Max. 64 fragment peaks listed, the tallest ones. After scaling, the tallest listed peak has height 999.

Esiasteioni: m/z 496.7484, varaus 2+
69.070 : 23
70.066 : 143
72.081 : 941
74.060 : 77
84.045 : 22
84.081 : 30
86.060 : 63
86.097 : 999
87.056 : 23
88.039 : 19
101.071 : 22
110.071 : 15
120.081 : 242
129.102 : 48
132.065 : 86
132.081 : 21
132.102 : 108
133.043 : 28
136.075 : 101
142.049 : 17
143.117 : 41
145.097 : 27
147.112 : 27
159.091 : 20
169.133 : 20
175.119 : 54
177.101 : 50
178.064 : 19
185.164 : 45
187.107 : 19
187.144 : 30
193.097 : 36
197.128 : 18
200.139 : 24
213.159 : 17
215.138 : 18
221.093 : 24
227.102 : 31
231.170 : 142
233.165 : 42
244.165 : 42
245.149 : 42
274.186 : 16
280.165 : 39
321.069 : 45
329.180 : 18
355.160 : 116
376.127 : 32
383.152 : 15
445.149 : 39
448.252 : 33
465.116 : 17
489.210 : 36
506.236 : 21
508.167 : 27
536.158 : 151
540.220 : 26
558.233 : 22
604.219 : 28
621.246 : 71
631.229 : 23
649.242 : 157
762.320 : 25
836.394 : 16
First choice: C(+57.02)C(+57.02)SGAIIVL
Estimated probability: 0.99
Modifications: carbamidomethylation on C1 and carbamidomethylation on C2
Elemental formula: C41H73N11O13S2
Bonds covered: 6 of 8
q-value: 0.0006
Protein match: Pyruvate kinase PKM (PKM, P14618)
Protein's organism: Homo sapiens
Observed mass: 991.482 Da
Specificity: one end was not made by the enzyme
Order not shown by the fragments: S3-G4
Annotation: 72.081 is imm V, 86.097 is imm L/I, 132.102 is y1, 133.043 is a1, 213.159 is y2-H2O, 231.170 is y2, 321.069 is b2, 329.180 is int. SGAI, 376.127 is int. C(+57.02)SGA, 465.116 is b4, 536.158 is b5, 621.246 is a6, 631.229 is b6-H2O, 649.242 is b6, 762.320 is b7

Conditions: The specimen is from Homo sapiens. Sample details: strain: HepG2; material: cell lysate; genotype: stable expression of FLAG-tagged CAD; treatment: pull-down with bait FLAG-CAD; extract: anti-FLAG M2 affinity purification, on-bead tryptic digest. The protease here was trypsin. Measured on Q Exactive (HCD).